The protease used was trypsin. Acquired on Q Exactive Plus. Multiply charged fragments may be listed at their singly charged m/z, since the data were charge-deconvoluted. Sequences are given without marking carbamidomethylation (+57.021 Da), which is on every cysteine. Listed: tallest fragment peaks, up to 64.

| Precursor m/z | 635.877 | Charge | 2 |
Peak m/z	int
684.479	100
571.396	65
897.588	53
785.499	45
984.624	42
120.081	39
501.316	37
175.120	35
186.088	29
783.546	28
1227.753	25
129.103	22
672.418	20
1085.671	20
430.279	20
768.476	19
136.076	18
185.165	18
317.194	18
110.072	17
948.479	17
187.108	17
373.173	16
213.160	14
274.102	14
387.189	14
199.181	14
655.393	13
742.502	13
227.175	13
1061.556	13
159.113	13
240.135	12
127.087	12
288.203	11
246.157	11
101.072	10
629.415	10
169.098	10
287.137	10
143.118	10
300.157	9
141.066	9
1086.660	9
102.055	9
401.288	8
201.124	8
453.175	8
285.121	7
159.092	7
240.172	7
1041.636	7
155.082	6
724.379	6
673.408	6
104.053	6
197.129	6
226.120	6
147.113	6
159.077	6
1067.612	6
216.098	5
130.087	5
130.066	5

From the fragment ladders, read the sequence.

The neutral mass is 1269.739 Da for the 2+ precursor at m/z 635.877.

y series, C-terminal end first, starting from the mass of water plus a proton (19.018):
y1 175.120: +156.102 = R
y2 288.203: +113.083 = L/I
y3 401.288: +113.085 = L/I
y5 571.396: +170.108 = tentatively A + V, or G + L/I, order unknown
y6 684.479: +113.083 = L/I
y7 783.546: +99.067 = V
y8 897.588: +114.042 = N
y9 984.624: +87.036 = S
y10 1085.671: +101.047 = T
Beyond the last y ion, up to the whole peptide (MH+): 185.08 = tentatively A + N, or G + Q, order unknown

b ladder from the N-terminus, baseline proton = 1.007:
b2 186.088: +185.081 = tentatively A + N, or G + Q, order unknown
b3 287.137: +101.049 = T

What the steps support is [185.081]TSNVL[170.108]LLR; they leave the rest open. Leu and Ile weigh the same, so both are written L.

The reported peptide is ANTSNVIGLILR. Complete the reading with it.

Gap 185.081 -> AN (185.080)
Gap 170.108 -> GL (170.106)
Calculated mass 1269.740 Da; observed 1269.739 Da.

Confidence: secure, 99%
Matched peaks:
ion	m/z
y1	175.120
b2	186.088
b3	287.137
y2	288.203
y3	401.288
y5	571.396
y6	684.479
y7	783.546
y8	897.588
y9	984.624
y10	1085.671